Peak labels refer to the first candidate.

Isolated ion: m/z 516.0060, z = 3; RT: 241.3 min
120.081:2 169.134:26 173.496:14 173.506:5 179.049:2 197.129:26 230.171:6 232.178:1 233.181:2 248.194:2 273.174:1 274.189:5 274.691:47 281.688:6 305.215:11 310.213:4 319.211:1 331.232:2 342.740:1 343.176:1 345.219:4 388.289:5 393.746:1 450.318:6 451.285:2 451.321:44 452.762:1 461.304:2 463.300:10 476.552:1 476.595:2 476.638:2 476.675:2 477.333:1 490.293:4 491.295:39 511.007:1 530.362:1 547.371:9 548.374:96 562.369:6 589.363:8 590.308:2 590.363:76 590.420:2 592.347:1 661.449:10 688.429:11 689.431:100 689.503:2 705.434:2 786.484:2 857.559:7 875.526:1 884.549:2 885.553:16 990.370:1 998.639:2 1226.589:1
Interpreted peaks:
ion	m/z
int. VP-28	169.134
int. VP	197.129
y2^2+	274.691
tag ion	305.215
int. PVL	310.213
y3^2+	331.232
y1	451.321
a1	463.300
b1	491.295
y2-18	530.362
y2	548.374
a2	562.369
b2	590.363
b3	689.431
b4	786.484
a5	857.559
b5	885.553
b6	998.639
Candidates: {"[+304.2071]-WVVPVLPK[+304.2071]": "99%"}
PTMs: a TMTpro tag on the N-terminus and a TMTpro tag on K8 | Monoisotopic mass: 1544.9940 Da | Precursor mass error: +1.4 ppm | Bond coverage: 7 of 7 | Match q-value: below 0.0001 | Residues the ladder does not order: none

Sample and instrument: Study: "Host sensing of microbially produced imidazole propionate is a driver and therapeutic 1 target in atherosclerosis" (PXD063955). In terms of species, the sample is from Mus musculus. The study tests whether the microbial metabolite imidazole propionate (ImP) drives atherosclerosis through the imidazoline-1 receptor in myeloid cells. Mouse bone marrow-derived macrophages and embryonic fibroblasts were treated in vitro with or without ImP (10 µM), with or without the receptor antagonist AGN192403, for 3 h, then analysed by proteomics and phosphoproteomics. Proteolysis was carried out with trypsin. Spectra from Orbitrap Fusion, fragmentation method HCD.